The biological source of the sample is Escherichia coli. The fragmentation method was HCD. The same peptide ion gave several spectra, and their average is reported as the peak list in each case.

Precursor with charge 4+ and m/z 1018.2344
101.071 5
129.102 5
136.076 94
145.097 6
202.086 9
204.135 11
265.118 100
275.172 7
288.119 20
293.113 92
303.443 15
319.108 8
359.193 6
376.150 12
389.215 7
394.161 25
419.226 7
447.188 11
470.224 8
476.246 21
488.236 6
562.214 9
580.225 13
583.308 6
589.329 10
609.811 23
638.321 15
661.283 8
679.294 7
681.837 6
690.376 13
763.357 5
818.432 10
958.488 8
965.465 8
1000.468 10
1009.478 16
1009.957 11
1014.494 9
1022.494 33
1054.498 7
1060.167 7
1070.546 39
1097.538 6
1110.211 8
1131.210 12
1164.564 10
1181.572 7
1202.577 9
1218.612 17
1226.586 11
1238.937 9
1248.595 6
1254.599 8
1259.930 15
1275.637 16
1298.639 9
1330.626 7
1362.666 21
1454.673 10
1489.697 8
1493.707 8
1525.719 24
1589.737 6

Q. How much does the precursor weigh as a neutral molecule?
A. 4068.908 Da, which is the difference m/z − 1.00728 multiplied by 4.

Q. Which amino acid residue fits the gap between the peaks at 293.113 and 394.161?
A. The interval measures 101.048 and matches threonine (T), residue mass 101.048.

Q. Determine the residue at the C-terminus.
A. K, that is, lysine.

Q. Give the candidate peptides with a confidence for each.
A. YETADVTLQAATFYTHTKDM[+15.9949]QLYSGPVGM[+15.9949]QTLSNAGK (very strong, 98%)

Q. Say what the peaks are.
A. y2 +GK (204.135) | y3 +A (275.172) | y4 +N (389.215) | y5 +S (476.246) | y6 +L (589.329) | y7 +T (690.376) | y8 +Q (818.432) | y9 +M[+15.9949] (965.465) | y10 +G (1022.494) | y12 +PV (1218.612) | y12²⁺ (609.811) | y13 +G (1275.637) | y13²⁺ (638.321) | y14 +S (1362.666) | y14²⁺ (681.837) | y15 +Y (1525.719) | y23²⁺ (1248.595) | y27²⁺ (1489.697) | y30³⁺ +LQA (1097.538) | y31³⁺ +T (1131.210) | y33³⁺ +DV (1202.577) | y35³⁺ +TA (1259.930) | b2 +YE (293.113) | b3 +T (394.161) | b5 +AD (580.225) | b6 +V (679.294) | y1-H2O (129.102) | y10-CH4SO (958.488) | b3-H2O (376.150) | b4-H2O (447.188) | b5-H2O (562.214) | b6-H2O (661.283) | a2 (265.118) | int(SN) (202.086) | int(TAD) (288.119) | imm(Q) (101.071) | imm(Y) (136.076)

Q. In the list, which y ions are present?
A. y2, y3, y4, y5, y6, y7, y8, y9, y10, y12, y13, y14, y15, y23, y27, y30, y31, y33 and y35.